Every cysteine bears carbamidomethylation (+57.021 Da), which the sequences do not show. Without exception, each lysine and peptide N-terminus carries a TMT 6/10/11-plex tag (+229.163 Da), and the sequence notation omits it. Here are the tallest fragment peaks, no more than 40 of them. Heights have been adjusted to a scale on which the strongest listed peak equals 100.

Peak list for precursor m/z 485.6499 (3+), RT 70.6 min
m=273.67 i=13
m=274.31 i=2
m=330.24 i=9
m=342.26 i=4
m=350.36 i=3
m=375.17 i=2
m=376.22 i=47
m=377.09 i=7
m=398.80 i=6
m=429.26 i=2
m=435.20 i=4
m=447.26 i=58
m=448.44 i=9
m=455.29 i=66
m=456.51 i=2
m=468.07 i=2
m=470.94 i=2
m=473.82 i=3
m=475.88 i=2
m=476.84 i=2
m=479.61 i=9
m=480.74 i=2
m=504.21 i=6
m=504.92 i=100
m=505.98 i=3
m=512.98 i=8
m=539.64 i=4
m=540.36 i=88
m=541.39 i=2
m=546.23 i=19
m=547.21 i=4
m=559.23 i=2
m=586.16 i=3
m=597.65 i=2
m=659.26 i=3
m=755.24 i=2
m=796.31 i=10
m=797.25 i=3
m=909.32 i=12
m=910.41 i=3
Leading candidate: QDLPILVAK (99%)
Intensity explained: 90% | Bonds covered: 6 of 8 | Protein match: Neurocan core protein (Ncan, P55066) | Protein positions: 88-96 | Protein's organism: Mus musculus
Annotated peaks:
m=273.67 i=13 y3²⁺
m=274.31 i=2 unassigned
m=330.24 i=9 y4²⁺ or a1
m=342.26 i=4 b4²⁺
m=350.36 i=3 unassigned
m=375.17 i=2 unassigned
m=376.22 i=47 y1
m=377.09 i=7 y1 iso1
m=398.80 i=6 b5²⁺
m=429.26 i=2 y2-H2O
m=435.20 i=4 y6²⁺
m=447.26 i=58 y2
m=448.44 i=9 y2 iso1
m=455.29 i=66 b6²⁺
m=456.51 i=2 unassigned
m=468.07 i=2 unassigned
m=470.94 i=2 unassigned
m=473.82 i=3 unassigned
m=475.88 i=2 unassigned
m=476.84 i=2 unassigned
m=479.61 i=9 precursor-H2O³⁺
m=480.74 i=2 unassigned
m=504.21 i=6 unassigned
m=504.92 i=100 b7²⁺
m=505.98 i=3 unassigned
m=512.98 i=8 unassigned
m=539.64 i=4 unassigned
m=540.36 i=88 b8²⁺
m=541.39 i=2 unassigned
m=546.23 i=19 y3
m=547.21 i=4 y3 iso1
m=559.23 i=2 unassigned
m=586.16 i=3 b3
m=597.65 i=2 unassigned
m=659.26 i=3 y4
m=755.24 i=2 unassigned
m=796.31 i=10 b5
m=797.25 i=3 b5 iso1
m=909.32 i=12 b6
m=910.41 i=3 b6 iso1

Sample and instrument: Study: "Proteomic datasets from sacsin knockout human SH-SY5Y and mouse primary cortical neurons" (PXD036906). Sample origin: Mus musculus. Peptides were produced with trypsin as the protease. Precursors were fragmented using CID. Fragments were measured at unit resolution, so match them within 0.5 m/z.